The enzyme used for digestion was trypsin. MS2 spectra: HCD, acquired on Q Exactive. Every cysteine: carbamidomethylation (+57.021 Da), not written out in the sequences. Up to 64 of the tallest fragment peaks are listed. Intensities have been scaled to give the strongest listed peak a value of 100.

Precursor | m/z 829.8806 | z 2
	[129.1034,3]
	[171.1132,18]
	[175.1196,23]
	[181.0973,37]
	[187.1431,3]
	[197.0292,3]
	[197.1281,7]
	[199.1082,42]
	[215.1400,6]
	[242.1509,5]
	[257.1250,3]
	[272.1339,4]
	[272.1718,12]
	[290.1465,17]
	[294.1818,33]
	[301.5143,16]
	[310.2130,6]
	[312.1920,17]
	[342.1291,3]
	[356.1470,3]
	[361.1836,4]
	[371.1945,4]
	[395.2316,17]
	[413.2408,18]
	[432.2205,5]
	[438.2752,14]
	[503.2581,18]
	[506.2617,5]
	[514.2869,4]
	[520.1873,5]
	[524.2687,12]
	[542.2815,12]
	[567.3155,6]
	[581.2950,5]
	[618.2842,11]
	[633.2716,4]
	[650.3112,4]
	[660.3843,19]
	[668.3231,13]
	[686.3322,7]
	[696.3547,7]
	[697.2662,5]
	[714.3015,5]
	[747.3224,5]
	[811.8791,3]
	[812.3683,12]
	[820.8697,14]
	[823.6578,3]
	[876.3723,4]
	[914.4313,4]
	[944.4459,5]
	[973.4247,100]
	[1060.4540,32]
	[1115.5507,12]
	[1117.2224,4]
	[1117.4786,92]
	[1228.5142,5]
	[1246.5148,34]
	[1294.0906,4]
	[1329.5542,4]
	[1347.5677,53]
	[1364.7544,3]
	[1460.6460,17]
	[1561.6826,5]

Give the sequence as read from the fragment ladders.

A neutral mass of 1657.747 Da follows from the precursor at m/z 829.8806 with charge 2+.

y ladder from the C-terminus, baseline water + proton = 19.018:
y1 175.1196: +156.1018 = R
y2 290.1465: +115.0269 = D
y3 361.1836: +71.0371 = A
y4 432.2205: +71.0369 = A
y5 503.2581: +71.0376 = A
y6 618.2842: +115.0261 = D
y7 747.3224: +129.0382 = E
y8 876.3723: +129.0499 = E
y9 973.4247: +97.0524 = P
y10 1060.4540: +87.0293 = S
y11 1117.4786: +57.0246 = G
y12 1246.5148: +129.0362 = E
y13 1347.5677: +101.0529 = T
y14 1460.6460: +113.0783 = L/I
From: last y ion; to: whole peptide (MH+); difference: 198.11 = a gap that could be P + T

In the b series, reading runs from the N-terminus and begins at a proton (1.007):
b2 199.1082: +198.1009 = a gap that could be P + T
b3 312.1920: +113.0838 = L/I
b4 413.2408: +101.0488 = T
b5 542.2815: +129.0407 = E
b7 686.3322: +144.0507 = a gap that could be G + S

Together the steps give [gap 198.1009]LTEGSPEEDAAADR, with each open stretch written as its mass. I and L are not distinguished.

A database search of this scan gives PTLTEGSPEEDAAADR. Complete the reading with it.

PT weighs 198.100, for the gap of 198.1009.
Calculated mass 1657.743 Da; observed 1657.747 Da.

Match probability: 0.99
Fragment ions: 171.1132 [a2]; 175.1196 [y1]; 181.0973 [b2-H2O]; 187.1431 [int(TL-CO)]; 197.1281 [int(TL-H2O)]; 199.1082 [b2]; 215.1400 [int(TL)]; 272.1339 [y2-H2O]; 290.1465 [y2]; 294.1818 [b3-H2O]; 312.1920 [b3]; 356.1470 [int(PEE)]; 361.1836 [y3]; 395.2316 [b4-H2O]; 413.2408 [b4]; 432.2205 [y4]; 503.2581 [y5]; 514.2869 [a5]; 524.2687 [b5-H2O]; 542.2815 [b5]; 581.2950 [b6-H2O]; 618.2842 [y6]; 668.3231 [b7-H2O]; 686.3322 [b7]; 747.3224 [y7]; 820.8697 [parent-H2O²⁺]; 876.3723 [y8]; 973.4247 [y9]; 1060.4540 [y10]; 1117.4786 [y11]; 1228.5142 [y12-H2O]; 1246.5148 [y12]; 1329.5542 [y13-H2O]; 1347.5677 [y13]; 1460.6460 [y14]